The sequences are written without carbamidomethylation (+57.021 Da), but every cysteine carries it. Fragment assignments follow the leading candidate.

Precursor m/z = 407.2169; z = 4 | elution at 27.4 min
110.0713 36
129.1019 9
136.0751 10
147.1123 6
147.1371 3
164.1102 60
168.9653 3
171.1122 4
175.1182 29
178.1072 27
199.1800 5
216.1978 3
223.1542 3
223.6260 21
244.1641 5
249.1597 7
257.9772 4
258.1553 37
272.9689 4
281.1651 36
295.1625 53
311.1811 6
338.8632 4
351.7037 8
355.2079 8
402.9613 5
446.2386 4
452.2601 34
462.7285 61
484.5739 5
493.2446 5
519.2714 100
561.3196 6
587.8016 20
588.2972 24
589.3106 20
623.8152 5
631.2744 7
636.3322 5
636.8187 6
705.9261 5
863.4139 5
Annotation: 175.1182 is y1, 223.6260 is y3^2+, 462.7285 is y7^2+, 519.2714 is y8^2+, 587.8016 is y9^2+, 636.3322 is y10^2+, 258.1553 is b2, 355.2079 is b3, 178.1072 is b3^2+, 452.2601 is b4, 295.1625 is b5^2+, 351.7037 is b6^2+, 631.2744 is y5-17, 402.9613 is precursor-17^4+, 110.0713 is immonium H, 136.0751 is immonium Y
Assignment: RTPPHLLYSDRDR, probability 99%
Mods: none
Formula: C70H112N24O21
Protein: Putative RNA-binding protein 15B (RBM15B, Q8NDT2)
Protein positions: 531-543
Measured neutral mass: 1624.838 Da
Order not fixed by the main ion series: R1-T2, L7-D10, R11-D12

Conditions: Source species: Homo sapiens. These are HCD spectra.